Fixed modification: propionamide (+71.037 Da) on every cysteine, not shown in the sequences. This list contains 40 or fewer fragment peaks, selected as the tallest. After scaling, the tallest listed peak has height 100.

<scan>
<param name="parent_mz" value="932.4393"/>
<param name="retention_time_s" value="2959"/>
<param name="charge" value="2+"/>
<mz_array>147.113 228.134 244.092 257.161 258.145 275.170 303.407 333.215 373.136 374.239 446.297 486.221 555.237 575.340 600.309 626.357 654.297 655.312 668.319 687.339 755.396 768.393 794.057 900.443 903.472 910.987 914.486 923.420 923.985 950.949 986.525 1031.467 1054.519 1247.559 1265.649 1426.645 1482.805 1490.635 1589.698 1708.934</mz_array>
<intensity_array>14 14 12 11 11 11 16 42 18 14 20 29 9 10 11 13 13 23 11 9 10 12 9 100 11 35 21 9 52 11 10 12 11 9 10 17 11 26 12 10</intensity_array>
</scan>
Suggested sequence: RGDALIEM[Oxidation]ESEQDVQK
Posterior probability: 90%
Runners-up: -
PTMs: oxidation on M8 | Formula: C75H126N22O31S | Calculated mass: 1862.8680 Da | Error: -2.1 ppm | Bond coverage: 7 of 15 | Source protein: G-rich sequence factor 1 (GRSF1, Q12849) | Location: 193-208 | Measured neutral mass: 1862.864 Da
What each peak is:
y1	147.113
int(GDA)	244.092
y2-H2O	257.161
y2-NH3	258.145
y2	275.170
int(EQD)	373.136
y3	374.239
y9^2	555.237
b6	626.357
b7	755.396
parent-CH4SO^2	900.443
parent-H2O^2	923.420
b9	1031.467
b11	1247.559
b13-CH4SO	1426.645
b13	1490.635
b14	1589.698

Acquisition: The sample derives from Homo sapiens. The protease used was trypsin. The peptide ions were fragmented by HCD; the mass spectrometer was Q Exactive HF.